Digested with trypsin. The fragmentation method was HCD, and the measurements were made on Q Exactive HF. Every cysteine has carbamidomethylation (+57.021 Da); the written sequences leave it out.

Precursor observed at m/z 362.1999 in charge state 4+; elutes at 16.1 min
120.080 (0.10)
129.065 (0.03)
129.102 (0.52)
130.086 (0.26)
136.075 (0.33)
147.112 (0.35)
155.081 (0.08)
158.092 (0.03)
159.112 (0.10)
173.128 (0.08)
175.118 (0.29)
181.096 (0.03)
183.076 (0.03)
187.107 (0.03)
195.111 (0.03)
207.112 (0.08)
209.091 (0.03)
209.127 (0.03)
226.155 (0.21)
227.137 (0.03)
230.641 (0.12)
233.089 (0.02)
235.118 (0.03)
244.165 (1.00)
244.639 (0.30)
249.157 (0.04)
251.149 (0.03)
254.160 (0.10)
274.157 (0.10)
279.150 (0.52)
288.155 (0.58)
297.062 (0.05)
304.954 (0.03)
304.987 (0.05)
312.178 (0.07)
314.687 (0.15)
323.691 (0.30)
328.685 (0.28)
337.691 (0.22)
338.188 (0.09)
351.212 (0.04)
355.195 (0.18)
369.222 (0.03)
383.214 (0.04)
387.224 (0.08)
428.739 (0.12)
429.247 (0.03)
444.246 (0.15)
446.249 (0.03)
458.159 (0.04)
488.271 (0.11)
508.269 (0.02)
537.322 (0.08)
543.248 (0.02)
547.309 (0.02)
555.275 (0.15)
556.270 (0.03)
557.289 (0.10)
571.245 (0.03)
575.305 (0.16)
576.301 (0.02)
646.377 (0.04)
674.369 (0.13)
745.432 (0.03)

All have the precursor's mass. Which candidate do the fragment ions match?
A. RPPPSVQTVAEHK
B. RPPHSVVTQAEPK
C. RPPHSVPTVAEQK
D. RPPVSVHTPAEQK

B fits best. Matches among the b and y ions: 5 for A, 13 for B, 10 for C and 5 for D.

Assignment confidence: near certain
Annotation: 129.102 is y1-H2O | 130.086 is y1-NH3 | 147.112 is y1 | 187.107 is y3^2+ | 195.111 is int. PP | 226.155 is y2-H2O | 227.137 is y2-NH3 | 235.118 is int. PH | 244.165 is y2 | 244.639 is b4^2+ | 254.160 is b2 | 279.150 is b5-H2O^2+ | 288.155 is b5^2+ | 328.685 is b6-H2O^2+ | 337.691 is b6^2+ | 351.212 is b3 | 355.195 is y3-H2O | 387.224 is b7^2+ | 428.739 is b8-H2O^2+ | 444.246 is y4 | 488.271 is b4 | 547.309 is a5 | 555.275 is y5-NH3 | 557.289 is b5-H2O | 575.305 is b5 | 646.377 is a6 | 674.369 is b6